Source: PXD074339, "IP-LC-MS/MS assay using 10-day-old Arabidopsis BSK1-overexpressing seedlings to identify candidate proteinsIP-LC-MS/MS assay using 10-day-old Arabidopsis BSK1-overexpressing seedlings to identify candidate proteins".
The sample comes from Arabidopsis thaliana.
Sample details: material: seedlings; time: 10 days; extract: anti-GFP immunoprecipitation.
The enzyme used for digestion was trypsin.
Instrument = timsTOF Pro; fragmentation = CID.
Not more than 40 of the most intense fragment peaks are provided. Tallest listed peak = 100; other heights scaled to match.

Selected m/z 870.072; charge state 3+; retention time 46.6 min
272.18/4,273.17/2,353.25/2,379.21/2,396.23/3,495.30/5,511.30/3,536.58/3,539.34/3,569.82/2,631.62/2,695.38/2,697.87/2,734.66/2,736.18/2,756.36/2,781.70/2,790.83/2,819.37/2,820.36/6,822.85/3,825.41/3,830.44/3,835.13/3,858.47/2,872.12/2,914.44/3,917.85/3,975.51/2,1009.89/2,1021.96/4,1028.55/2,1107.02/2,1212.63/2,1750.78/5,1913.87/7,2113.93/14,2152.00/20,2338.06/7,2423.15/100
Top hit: (+57.02)-GAPIVAEYLGGAVNC(+57.02)DAHHMTDPR
Confidence in the match: very low, 35%
Peak annotations: 272.18 = y2, 396.23 = b4, 495.30 = b5, 695.38 = b7, 756.36 = y6, 790.83 = y14++, 819.37 = y15++, 1021.96 = y18++, 1028.55 = b10, 1107.02 = y20++, 1750.78 = y16, 1913.87 = y17, 2113.93 = y19, 2423.15 = y22